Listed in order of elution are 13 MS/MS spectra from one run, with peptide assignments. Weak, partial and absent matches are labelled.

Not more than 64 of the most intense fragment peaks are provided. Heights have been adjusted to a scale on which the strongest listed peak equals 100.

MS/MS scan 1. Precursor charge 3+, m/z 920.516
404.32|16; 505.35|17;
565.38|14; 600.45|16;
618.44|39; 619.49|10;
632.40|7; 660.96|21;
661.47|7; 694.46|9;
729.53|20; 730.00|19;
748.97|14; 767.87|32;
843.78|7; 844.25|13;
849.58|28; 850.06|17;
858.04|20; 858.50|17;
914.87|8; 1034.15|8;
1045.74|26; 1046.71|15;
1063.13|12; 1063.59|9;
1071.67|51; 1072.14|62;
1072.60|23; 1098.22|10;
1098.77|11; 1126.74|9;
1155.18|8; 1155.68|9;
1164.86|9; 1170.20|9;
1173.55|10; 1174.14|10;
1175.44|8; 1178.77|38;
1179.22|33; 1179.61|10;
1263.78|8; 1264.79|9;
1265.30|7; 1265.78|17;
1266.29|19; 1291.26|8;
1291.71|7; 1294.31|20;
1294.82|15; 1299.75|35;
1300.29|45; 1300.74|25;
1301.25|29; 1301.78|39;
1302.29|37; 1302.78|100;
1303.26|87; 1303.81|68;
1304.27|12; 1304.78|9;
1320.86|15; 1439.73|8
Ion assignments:
b9	1302.78
y13(2+)	1071.67
b3	618.44
y15(2+)	1178.77
b7	1045.74
y6(2+)	660.96
y7(2+)	729.53
y9(2+)	858.04
b2	505.35
b1	404.32
b3-H2O	600.45
y6	1320.86
b7 isotope	1046.71
y2	565.38
b11(2+)	748.97
b14(2+)	1098.22
b8	1173.55
b3 isotope	619.49
y4	1126.74
y3	694.46
y5	1263.78
p-H2O(3+)	914.87
b10	1439.73
b15(2+)	1155.18
y5(2+)	632.40
Likeliest peptide: [TMTpro]-VTIPSQDQEHGHK[TMTpro]ENK[TMTpro]
Probability correct: 99%

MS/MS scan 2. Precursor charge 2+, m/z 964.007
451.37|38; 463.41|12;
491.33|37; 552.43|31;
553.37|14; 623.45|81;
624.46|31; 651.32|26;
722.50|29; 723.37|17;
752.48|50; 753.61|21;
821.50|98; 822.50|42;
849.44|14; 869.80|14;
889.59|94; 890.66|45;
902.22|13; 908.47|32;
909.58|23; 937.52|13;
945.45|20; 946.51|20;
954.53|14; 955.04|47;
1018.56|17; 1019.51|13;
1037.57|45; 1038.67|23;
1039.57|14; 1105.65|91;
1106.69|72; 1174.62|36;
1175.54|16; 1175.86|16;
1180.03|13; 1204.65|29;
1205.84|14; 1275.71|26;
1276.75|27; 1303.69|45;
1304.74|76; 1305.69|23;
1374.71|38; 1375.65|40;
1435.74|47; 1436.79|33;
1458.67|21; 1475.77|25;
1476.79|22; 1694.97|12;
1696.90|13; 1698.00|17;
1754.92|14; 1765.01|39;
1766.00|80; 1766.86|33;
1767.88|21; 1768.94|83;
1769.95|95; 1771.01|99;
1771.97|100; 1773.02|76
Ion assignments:
b4	821.50
y5	889.59
y7	1105.65
y3	623.45
y7 isotope	1106.69
y4	752.48
y10	1435.74
b6	1037.57
b8	1303.69
y5 isotope	890.66
b4 isotope	822.50
b9 isotope	1375.65
b9	1374.71
y1	451.37
b1	491.33
b7	1174.62
y10 isotope	1436.79
b5	908.47
y2	552.43
y3 isotope	624.46
y8	1204.65
b3	722.50
b2	651.32
y9	1275.71
b10	1475.77
b5 isotope	909.58
b6 isotope	1038.67
b10 isotope	1476.79
y4 isotope	753.61
y6	1018.56
b3 isotope	723.37
b7 isotope	1175.54
p-H2O(2+)	954.53
y8 isotope	1205.84
a1	463.41
Likeliest peptide: [TMTpro]-WC[Carbamidomethyl]AVSEHEATK[TMTpro] picked at isotope +1
Probability correct: 99%

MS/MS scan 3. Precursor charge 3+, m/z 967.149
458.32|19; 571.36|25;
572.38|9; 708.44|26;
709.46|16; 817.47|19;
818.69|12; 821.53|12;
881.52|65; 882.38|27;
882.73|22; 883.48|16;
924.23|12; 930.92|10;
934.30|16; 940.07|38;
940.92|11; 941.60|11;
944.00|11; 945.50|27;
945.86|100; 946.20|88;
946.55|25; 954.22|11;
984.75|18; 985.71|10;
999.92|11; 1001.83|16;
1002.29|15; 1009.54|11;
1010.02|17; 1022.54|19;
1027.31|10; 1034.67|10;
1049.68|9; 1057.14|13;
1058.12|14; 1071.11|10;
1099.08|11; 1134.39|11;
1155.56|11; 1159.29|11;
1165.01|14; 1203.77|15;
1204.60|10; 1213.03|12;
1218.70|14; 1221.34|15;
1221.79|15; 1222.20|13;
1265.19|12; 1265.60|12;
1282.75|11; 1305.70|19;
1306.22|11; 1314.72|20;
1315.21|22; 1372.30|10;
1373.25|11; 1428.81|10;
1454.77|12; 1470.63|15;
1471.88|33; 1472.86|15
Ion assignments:
b5	881.52
y13	1471.88
b5 isotope	882.38
y6	708.44
y5	571.36
b21(2+)	1314.72
b21-H2O(2+)	1305.70
y4	458.32
y8	984.75
y18(2+)	1010.02
y13 isotope	1472.86
b19(2+)	1221.79
b20(2+)	1265.19
y7	821.53
y13-NH3	1454.77
y11-NH3	1282.75
y8 isotope	985.71
b10	1428.81
y5 isotope	572.38
Likeliest peptide: [TMTpro]-TM[Oxidation]EAQPYSTVGN[Deamidated]SNNYLHLSVPR
Probability correct: 40%
Alternative assignments: [TMTpro]-TM[Oxidation]EAQPYSTVGNSN[Deamidated]NYLHLSVPR (20%); [TMTpro]-TM[Oxidation]EAQPYSTVGNSNN[Deamidated]YLHLSVPR (20%)
Same sequence; the site is what is uncertain.

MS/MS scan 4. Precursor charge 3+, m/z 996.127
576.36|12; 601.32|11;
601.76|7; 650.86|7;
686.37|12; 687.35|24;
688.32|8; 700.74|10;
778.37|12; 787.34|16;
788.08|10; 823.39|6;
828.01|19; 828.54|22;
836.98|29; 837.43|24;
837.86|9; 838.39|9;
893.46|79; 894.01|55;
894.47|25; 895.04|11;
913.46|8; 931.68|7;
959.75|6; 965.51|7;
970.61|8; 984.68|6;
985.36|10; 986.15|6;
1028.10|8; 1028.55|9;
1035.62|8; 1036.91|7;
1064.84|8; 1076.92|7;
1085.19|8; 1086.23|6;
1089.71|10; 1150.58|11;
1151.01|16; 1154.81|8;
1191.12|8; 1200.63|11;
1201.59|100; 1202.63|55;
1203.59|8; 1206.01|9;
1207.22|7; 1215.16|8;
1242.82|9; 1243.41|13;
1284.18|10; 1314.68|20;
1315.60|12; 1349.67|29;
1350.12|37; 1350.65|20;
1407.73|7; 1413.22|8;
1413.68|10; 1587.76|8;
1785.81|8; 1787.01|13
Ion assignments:
y10	1201.59
b13(2+)	893.46
y10 isotope	1202.63
b21(2+)	1349.67
b12(2+)	836.98
y5	687.35
y11	1314.68
b12-H2O(2+)	828.01
b11(2+)	787.34
b18(2+)	1151.01
b2	576.36
y11 isotope	1315.60
b11-H2O(2+)	778.37
y10(2+)	601.32
y12	1413.68
b9(2+)	700.74
y21(2+)	1206.01
b15(2+)	970.61
y14	1587.76
y5 isotope	688.32
b13	1785.81
b8(2+)	650.86
Likeliest peptide: [TMTpro]-RDPC[Carbamidomethyl]GC[Carbamidomethyl]YSVSSVLPGC[Carbamidomethyl]AEPWN[Deamidated]NR
Probability correct: 70%
Alternative assignments: [TMTpro]-RDPC[Carbamidomethyl]GC[Carbamidomethyl]YSVSSVLPGC[Carbamidomethyl]AEPWNN[Deamidated]R (10%)
Same sequence; the site is what is uncertain.

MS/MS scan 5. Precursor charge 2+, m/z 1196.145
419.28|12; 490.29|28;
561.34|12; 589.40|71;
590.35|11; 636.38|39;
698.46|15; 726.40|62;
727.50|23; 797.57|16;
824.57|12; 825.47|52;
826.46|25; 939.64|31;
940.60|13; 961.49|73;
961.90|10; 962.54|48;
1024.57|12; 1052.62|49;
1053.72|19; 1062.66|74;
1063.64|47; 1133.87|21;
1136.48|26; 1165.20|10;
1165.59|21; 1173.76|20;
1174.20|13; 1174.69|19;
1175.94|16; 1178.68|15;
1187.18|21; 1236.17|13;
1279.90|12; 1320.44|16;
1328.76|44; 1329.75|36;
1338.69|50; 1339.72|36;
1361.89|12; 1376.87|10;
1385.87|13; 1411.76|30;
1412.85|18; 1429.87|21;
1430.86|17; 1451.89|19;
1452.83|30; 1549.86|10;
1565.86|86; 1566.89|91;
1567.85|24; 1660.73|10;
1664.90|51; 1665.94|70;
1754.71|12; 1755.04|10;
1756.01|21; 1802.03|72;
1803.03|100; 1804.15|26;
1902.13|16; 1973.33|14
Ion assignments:
y13 isotope	1566.89
y13	1565.86
y9	1062.66
y8	961.49
y15	1802.03
b3	589.40
b4 or y12(2+)	726.40
b5	825.47
y14	1664.90
y11	1338.69
b7	1052.62
y9 isotope	1063.64
b9	1328.76
y5	636.38
y11 isotope	1339.72
b9 isotope	1329.75
b6	939.64
b10-H2O	1411.76
b2	490.29
b5 isotope	826.46
b10	1429.87
b7 isotope	1053.72
y12	1451.89
b10-H2O isotope	1412.85
b10 isotope	1430.86
a5	797.57
a4	698.46
b6 isotope	940.60
a7	1024.57
a3	561.34
b1	419.28
b3 isotope	590.35
b13	1755.04
Likeliest peptide: [TMTpro]-NAVHVNLFETPVEAQYVR picked at isotope +1
Probability correct: 99%

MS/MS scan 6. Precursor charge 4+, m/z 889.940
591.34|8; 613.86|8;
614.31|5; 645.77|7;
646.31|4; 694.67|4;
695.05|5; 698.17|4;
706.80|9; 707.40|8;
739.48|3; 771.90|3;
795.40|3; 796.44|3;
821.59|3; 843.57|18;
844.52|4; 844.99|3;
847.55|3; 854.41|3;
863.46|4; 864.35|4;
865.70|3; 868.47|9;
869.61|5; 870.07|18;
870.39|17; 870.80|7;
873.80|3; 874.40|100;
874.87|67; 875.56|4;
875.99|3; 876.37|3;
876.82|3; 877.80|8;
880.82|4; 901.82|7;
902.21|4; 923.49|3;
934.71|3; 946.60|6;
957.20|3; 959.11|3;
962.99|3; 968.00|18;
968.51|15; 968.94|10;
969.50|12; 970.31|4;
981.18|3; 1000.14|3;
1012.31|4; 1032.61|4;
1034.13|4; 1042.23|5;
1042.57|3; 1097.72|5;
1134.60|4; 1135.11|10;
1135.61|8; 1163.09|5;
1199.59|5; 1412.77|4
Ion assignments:
b5	868.47
b10(2+)	706.80
y16(2+)	877.80
b8(2+)	613.86
y5	591.34
b7	1097.72
b5 isotope	869.61
b18(2+)	1163.09
y9	1032.61
b10	1412.77
b4	739.48
Likeliest peptide: [TMTpro]-LTGYETQEGEFPM[Oxidation]VNNGHTVQISLPSTMR
Probability correct: 75%
Alternative assignments: [TMTpro]-LTGYETQEGEFLMVNNGHTVQISLPSTMR (10%)
Another sequence also explains some of the peaks.

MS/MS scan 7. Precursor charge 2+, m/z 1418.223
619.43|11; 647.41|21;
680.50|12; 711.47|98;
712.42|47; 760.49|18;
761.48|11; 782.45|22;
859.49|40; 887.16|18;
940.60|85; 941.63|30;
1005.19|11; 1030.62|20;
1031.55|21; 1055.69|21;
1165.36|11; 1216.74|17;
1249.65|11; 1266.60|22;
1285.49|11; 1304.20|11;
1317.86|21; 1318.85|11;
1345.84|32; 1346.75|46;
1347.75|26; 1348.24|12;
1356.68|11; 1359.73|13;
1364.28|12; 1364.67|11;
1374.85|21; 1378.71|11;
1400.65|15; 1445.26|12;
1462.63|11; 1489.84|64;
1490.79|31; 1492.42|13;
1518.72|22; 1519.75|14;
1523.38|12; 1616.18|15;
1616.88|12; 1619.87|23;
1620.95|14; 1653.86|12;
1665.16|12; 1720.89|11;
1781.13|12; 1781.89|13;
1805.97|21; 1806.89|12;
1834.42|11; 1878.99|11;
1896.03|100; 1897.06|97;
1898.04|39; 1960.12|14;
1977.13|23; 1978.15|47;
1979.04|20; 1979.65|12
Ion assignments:
b15	1896.03
y3	711.47
b15 isotope	1897.06
y6	940.60
b12	1489.84
y3 isotope	712.42
y9	1346.75
b6	859.49
b12 isotope	1490.79
y6 isotope	941.63
y9 isotope	1347.75
y12	1619.87
y15	1977.13
y4	782.45
y11	1518.72
b4	647.41
b10	1317.86
b11	1374.85
y13	1805.97
y7	1055.69
b8	1030.62
b5	760.49
b9	1216.74
y12 isotope	1620.95
y11 isotope	1519.75
y13 isotope	1806.89
b15-NH3	1878.99
b5 isotope	761.48
a4	619.43
b10 isotope	1318.85
Likeliest peptide: [TMTpro]-GQ[Deamidated]GVLVGNWTGDYQDGTAPYK[TMTpro]
Probability correct: 90%

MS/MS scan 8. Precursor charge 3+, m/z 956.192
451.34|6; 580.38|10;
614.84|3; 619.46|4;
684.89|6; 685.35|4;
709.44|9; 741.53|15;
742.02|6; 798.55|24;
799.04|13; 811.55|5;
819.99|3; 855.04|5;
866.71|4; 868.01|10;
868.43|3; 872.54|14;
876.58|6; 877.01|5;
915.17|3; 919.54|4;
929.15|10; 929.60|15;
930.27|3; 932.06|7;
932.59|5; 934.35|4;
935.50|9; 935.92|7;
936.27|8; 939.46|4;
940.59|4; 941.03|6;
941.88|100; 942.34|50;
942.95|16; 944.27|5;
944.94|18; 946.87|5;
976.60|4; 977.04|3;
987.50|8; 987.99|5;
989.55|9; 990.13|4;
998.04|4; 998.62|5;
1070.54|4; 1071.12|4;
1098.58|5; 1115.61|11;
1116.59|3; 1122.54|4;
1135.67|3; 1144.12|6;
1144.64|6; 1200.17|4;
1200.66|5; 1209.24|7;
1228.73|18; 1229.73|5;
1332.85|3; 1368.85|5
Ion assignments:
y7	1228.73
y4	872.54
y6	1115.61
y2	580.38
b9-NH3(2+) or b9-H2O(2+)	868.01
b11-NH3(2+) or b11-H2O(2+)	989.55
y3	709.44
y5	987.50
b9(2+)	876.58
y1	451.34
b13(2+)	1144.12
y7 isotope	1229.73
b6	1368.85
y6-NH3	1098.58
b2	866.71
b10(2+)	940.59
b8(2+)	819.99
y6 isotope	1116.59
y7(2+)	614.84
Likeliest peptide: [TMTpro]-EK[TMTpro]EELMLR[Deamidated]LQDYEEK[TMTpro]
Probability correct: 90%

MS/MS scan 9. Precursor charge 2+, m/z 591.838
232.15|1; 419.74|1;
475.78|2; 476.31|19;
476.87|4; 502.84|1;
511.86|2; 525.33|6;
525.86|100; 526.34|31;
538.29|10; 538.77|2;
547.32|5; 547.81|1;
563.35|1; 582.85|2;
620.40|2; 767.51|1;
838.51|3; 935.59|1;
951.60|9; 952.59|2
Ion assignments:
b6	951.60
b5	838.51
p-H2O(2+)	582.85
b6 isotope	952.59
b3	620.40
y2	232.15
b4	767.51
Likeliest peptide: [TMTpro]-DTVFALVN
Probability correct: 90%

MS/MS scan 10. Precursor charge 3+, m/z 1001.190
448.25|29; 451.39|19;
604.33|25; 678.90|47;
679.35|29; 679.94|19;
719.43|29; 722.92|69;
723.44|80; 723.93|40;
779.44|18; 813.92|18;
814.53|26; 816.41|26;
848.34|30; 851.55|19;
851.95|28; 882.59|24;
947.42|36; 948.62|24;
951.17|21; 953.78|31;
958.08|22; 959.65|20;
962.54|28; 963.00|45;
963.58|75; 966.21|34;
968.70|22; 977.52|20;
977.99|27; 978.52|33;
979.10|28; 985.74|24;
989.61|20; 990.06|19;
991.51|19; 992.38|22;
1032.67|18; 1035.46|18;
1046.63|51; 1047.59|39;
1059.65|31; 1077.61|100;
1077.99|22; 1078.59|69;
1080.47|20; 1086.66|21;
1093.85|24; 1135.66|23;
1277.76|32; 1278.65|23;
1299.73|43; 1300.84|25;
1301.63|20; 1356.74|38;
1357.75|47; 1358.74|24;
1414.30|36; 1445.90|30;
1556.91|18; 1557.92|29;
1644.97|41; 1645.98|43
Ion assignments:
b19(2+)	1077.61
y9	1046.63
b24(2+)	1357.75
y13(2+)	678.90
y19(2+)	963.00
y12	1299.73
y9 isotope	1047.59
y13	1356.74
b25(2+)	1414.30
y8	947.42
b17(2+)	978.52
b23(2+)	1277.76
b11	1445.90
y7	848.34
y3	448.25
y6	719.43
b14(2+)	851.95
b13-H2O(2+)	814.53
y5	604.33
y12 isotope	1300.84
y8 isotope	948.62
b8	1135.66
y15	1556.91
Likeliest peptide: [TMTpro]-IGQN[Deamidated]C[Carbamidomethyl]SIGPNVSLGPGVVVEDGVC[Carbamidomethyl]IR
Probability correct: 50%
Alternative assignments: [TMTpro]-IGQ[Deamidated]NC[Carbamidomethyl]SIGPNVSLGPGVVVEDGVC[Carbamidomethyl]IR (30%)
Same sequence; the site is what is uncertain.

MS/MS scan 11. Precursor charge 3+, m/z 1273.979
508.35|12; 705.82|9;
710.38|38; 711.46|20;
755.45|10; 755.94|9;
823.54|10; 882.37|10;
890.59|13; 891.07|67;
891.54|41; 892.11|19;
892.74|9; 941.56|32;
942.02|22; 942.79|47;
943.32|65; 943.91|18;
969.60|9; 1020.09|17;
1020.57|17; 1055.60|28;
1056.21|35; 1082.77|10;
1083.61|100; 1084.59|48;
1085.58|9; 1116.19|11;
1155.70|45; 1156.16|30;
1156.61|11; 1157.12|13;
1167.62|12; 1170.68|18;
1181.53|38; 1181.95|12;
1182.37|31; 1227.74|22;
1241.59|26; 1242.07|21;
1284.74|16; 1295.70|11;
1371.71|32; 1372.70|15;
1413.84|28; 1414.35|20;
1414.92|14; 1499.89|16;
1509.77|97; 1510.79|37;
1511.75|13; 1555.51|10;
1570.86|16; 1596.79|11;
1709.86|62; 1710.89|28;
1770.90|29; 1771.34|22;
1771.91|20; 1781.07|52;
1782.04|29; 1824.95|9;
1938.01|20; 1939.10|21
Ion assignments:
y7	1083.61
b11	1509.77
y15(2+)	891.07
b13	1709.86
y15	1781.07
y7 isotope	1084.59
y20(2+)	1155.70
y4	710.38
b11 isotope	1510.79
y11	1371.71
y16(2+)	941.56
y15 isotope	1782.04
b13 isotope	1710.89
y18(2+)	1055.60
y9	1227.74
b15 isotope	1939.10
y4 isotope	711.46
b15	1938.01
y8	1170.68
b16(2+)	1020.09
y13	1570.86
y12	1499.89
y10	1284.74
y11 isotope	1372.70
b8	1167.62
y2	508.35
b12	1596.79
b9	1295.70
b18-H2O(2+)	1116.19
b27(2+)	1555.51
b11(2+)	755.45
y5	823.54
b15(2+) or y6-NH3	969.60
b14	1824.95
b10(2+)	705.82
Likeliest peptide: [TMTpro]-TC[Carbamidomethyl]SLSGEQQDVSIDLTPLAQSGGSPYISDGK[TMTpro] picked at isotope +1
Probability correct: 90%

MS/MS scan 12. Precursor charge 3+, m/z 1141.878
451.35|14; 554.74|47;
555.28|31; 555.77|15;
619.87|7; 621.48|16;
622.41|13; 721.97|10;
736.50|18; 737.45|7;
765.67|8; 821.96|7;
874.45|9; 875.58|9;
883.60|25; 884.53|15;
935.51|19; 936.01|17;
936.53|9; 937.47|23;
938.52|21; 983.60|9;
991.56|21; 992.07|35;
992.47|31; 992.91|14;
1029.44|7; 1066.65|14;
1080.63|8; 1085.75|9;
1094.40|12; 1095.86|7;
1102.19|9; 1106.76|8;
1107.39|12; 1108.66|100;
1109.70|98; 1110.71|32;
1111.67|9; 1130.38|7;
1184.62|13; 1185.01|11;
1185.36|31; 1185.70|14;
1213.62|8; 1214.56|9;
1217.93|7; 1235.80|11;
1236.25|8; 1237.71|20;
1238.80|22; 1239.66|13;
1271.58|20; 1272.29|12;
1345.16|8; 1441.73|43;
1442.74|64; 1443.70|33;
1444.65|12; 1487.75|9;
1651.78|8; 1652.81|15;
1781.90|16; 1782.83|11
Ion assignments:
y8	1108.66
b10	1442.74
y8(2+)	554.74
y11	1441.73
b10 isotope	1443.70
y5	883.60
b5	937.47
y16(2+)	991.56
y9	1237.71
y4	736.50
b13	1781.90
y3	621.48
b12	1652.81
y5 isotope	884.53
y1	451.35
b6	1066.65
b17(2+)	1094.40
b13 isotope	1782.83
b20(2+) or y21-NH3(2+)	1235.80
b7	1213.62
y4 isotope	737.45
y13(2+)	821.96
Likeliest peptide: [TMTpro]-NMNC[Carbamidomethyl]IEM[Oxidation]GGN[Deamidated]PLENSGFEPGAFDGLK[TMTpro]
Probability correct: 35%
Alternative assignments: [TMTpro]-N[Deamidated]MNC[Carbamidomethyl]IEM[Oxidation]GGNPLENSGFEPGAFDGLK[TMTpro] (35%); [TMTpro]-NMN[Deamidated]C[Carbamidomethyl]IEM[Oxidation]GGNPLENSGFEPGAFDGLK[TMTpro] (25%)
Same sequence; the site is what is uncertain.

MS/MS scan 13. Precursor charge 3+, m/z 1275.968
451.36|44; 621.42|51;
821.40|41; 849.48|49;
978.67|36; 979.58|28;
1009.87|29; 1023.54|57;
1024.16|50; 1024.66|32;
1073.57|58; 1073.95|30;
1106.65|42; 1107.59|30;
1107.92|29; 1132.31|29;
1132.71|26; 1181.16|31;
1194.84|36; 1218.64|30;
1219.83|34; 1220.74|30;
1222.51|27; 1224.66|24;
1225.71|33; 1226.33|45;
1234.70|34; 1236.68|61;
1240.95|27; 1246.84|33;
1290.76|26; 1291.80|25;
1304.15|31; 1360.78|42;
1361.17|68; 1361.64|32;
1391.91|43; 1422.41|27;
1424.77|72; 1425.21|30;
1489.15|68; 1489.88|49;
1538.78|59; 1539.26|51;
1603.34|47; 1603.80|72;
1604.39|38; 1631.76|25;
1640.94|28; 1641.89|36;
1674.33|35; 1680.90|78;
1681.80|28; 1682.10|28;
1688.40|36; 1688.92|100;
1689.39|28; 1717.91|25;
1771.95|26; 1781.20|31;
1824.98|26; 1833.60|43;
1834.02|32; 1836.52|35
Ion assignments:
y12	1680.90
b23(2+)	1424.77
b24(2+)	1489.15
b25(2+)	1538.78
b17(2+)	1073.57
y3	621.42
b16(2+)	1024.16
y5	849.48
b26(2+)	1603.34
y1	451.36
y10	1391.91
b22(2+)	1360.78
y7	1106.65
b12(2+)	821.40
y6	978.67
b12	1641.89
b28(2+)	1688.40
y27(2+)	1674.33
b9	1234.70
y8	1219.83
b21(2+)	1304.15
y8 isotope	1220.74
y7 isotope	1107.59
y12 isotope	1681.80
y6 isotope	979.58
y9	1290.76
y9 isotope	1291.80
y28(2+)	1717.91
b27(2+)	1631.76
Likeliest peptide: [TMTpro]-SSPSFSSLHYQ[Deamidated]DAGNYVC[Carbamidomethyl]ETALQEVEGLK[TMTpro]
Probability correct: 60%
Alternative assignments: [TMTpro]-SSPSFSSLHYQDAGN[Deamidated]YVC[Carbamidomethyl]ETALQEVEGLK[TMTpro] (25%)
Same sequence; the site is what is uncertain.

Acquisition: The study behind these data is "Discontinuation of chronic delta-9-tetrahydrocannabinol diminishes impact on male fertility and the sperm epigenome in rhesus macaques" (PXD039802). Organism(s): Macaca mulatta. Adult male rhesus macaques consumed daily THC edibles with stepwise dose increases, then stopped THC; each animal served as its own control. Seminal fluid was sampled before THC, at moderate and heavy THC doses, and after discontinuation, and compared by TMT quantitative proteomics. Sample details: run type: fraction series; material: seminal fluid; mixed conditions: pre-THC, moderate THC, heavy THC and post-discontinuation samples plus pooled reference. enzyme=trypsin. Measurements were performed with Orbitrap Fusion as the instrument. Fragment tolerance: 0.5 m/z.